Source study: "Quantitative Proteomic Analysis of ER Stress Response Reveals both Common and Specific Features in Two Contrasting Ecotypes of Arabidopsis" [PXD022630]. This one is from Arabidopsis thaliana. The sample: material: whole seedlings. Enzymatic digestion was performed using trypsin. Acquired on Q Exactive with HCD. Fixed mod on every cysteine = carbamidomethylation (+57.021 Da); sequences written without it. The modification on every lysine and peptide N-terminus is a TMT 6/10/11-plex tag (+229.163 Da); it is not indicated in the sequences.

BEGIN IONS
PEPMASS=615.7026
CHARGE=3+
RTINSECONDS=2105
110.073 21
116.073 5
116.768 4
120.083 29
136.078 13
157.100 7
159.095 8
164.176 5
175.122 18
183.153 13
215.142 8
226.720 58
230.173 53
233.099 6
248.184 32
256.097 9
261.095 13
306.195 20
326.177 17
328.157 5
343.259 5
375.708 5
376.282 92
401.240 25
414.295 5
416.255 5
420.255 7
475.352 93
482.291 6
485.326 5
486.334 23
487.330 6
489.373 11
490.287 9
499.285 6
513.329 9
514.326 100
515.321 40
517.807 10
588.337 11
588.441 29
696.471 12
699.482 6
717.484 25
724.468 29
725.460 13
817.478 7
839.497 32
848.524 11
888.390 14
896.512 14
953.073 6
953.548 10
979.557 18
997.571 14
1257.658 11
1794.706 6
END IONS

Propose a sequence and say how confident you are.
GNLPIDGTMEIVK [confident, 99%]

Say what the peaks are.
[(230.173, "tag ion"), (233.099, "TM internal"), (261.095, "ME internal"), (326.177, "PID internal"), (376.282, "y1"), (401.240, "b2"), (416.255, "y5-NH3 2+"), (475.352, "y2"), (482.291, "y11 3+"), (486.334, "a3"), (487.330, "a3 13C"), (514.326, "b3"), (515.321, "b3 13C"), (588.441, "y3"), (696.471, "a5"), (699.482, "y4-H2O"), (717.484, "y4"), (724.468, "b5"), (725.460, "b5 13C"), (839.497, "b6"), (848.524, "y5"), (896.512, "b7"), (979.557, "b8-H2O"), (997.571, "b8"), (1257.658, "b10")]